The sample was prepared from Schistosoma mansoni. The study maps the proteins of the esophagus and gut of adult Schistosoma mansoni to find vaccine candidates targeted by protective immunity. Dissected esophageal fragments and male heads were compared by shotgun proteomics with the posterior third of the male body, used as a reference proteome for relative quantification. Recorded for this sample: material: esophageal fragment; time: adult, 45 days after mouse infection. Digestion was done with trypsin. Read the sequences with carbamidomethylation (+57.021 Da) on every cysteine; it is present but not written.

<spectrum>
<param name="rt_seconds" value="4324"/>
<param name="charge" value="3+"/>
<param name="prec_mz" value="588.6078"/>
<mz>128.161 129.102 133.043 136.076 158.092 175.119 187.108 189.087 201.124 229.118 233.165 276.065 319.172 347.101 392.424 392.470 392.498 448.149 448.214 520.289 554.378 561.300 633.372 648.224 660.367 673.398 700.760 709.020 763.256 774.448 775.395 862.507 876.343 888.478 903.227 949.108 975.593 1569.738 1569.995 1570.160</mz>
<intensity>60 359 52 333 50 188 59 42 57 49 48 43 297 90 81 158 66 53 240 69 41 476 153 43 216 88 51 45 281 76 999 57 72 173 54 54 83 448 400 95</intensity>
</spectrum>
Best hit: CDATAEDLIDVIEGSR, probability 99%
Monoisotopic mass: 1762.8043 Da
Precursor error: -1.6 ppm
Source protein: Developmentally-regulated GTP-binding protein 1 (A0A3Q0KT52)
Protein positions: 237-252
Organism: Schistosoma mansoni
Matched peaks: 133.04 = a1 | 158.09 = y1-NH3 | 175.12 = y1 | 201.12 = internal DL-CO | 229.12 = internal DL | 276.07 = b2 | 319.17 = y3 | 347.10 = b3 | 448.15 = b4 | 448.21 = y4 | 561.30 = y5 | 648.22 = b6 | 660.37 = y6 | 763.26 = b7 | 775.40 = y7 | 876.34 = b8 | 888.48 = y8